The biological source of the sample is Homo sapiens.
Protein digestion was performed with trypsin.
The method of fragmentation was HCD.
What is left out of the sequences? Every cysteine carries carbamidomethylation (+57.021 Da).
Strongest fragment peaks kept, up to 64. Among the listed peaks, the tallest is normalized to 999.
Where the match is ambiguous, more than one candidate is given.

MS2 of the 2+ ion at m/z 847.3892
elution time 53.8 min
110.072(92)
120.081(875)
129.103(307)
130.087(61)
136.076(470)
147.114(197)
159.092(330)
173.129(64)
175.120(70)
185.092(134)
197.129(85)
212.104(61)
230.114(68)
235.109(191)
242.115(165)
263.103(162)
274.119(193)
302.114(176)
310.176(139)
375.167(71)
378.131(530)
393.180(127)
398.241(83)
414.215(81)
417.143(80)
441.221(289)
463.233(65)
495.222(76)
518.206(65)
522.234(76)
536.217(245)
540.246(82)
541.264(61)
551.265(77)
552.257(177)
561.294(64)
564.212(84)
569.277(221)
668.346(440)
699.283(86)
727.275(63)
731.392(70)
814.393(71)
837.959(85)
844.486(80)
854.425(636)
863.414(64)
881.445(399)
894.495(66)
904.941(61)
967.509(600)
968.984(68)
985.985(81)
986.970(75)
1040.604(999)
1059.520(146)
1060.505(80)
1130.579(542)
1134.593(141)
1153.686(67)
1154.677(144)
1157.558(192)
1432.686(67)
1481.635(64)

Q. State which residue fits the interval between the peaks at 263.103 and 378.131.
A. Gap of 115.028 observed, consistent with residue mass 115.027 for aspartate (D).

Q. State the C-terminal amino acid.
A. Lysine, K.

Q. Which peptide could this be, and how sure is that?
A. FDDWYLWVQMYK [99%]

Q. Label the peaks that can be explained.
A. immonium F at 120.081, y1-H2O at 129.103, y1-NH3 at 130.087, immonium Y at 136.076, y1 at 147.114, immonium W at 159.092, a2 at 235.109, b2 at 263.103, internal-DW-CO at 274.119, internal-DW at 302.114, y2 at 310.176, b3 at 378.131, internal-WVQ at 414.215, internal-DDW at 417.143, y3 at 441.221, internal-WYL at 463.233, a4 at 536.217, y4-H2O at 551.265, y4-NH3 at 552.257, b4 at 564.212, y4 at 569.277, y5 at 668.346, a5 at 699.283, b5 at 727.275, y6 at 854.425, y7 at 967.509, y8 at 1130.579

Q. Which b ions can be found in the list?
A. b2, b3, b4 and b5.

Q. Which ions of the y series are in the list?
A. y1, y2, y3, y4, y5, y6, y7 and y8.

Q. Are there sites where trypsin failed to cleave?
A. None.